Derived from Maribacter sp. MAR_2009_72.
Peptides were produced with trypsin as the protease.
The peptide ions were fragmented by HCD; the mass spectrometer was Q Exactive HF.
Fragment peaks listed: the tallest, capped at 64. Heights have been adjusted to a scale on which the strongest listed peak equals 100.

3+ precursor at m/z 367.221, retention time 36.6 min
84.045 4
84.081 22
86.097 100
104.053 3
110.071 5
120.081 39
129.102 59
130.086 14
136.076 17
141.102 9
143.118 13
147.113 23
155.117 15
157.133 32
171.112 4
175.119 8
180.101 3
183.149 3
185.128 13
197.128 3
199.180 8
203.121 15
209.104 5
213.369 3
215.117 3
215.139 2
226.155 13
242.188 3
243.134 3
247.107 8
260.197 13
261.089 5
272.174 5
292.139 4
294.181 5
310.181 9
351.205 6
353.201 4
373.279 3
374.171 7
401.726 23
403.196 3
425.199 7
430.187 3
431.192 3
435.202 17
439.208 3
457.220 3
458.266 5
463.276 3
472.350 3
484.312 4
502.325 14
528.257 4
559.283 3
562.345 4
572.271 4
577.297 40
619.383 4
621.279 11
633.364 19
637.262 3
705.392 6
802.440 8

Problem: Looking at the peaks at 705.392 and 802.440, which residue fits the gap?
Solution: Spacing 97.048 -> proline (P), residue mass 97.053.

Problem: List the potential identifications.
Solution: ALLPKPEGFK (confidence 99%)

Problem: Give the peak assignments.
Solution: 86.097 = imm(L/I); 129.102 = y_1-H2O; 577.297 = y_5; 120.081 = imm(F); 157.133 = a_2; 401.726 = y_7++; 147.113 = y_1; 84.081 = imm(K-NH3); 130.086 = y_1-NH3; 226.155 = internal-PK; 185.128 = b_2; 802.440 = y_7; 705.392 = y_6; 351.205 = y_3; 294.181 = y_2; 458.266 = y_8++; 84.045 = imm(E-H2O); 353.201 = y_6++; 431.192 = internal-PEGF; 559.283 = y_5-H2O

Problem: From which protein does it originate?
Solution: Polyribonucleotide nucleotidyltransferase (pnp, A0A223V6Y4, Maribacter cobaltidurans), residues 702 to 711.

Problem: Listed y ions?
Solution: y1, y2, y3, y5, y6, y7 and y8.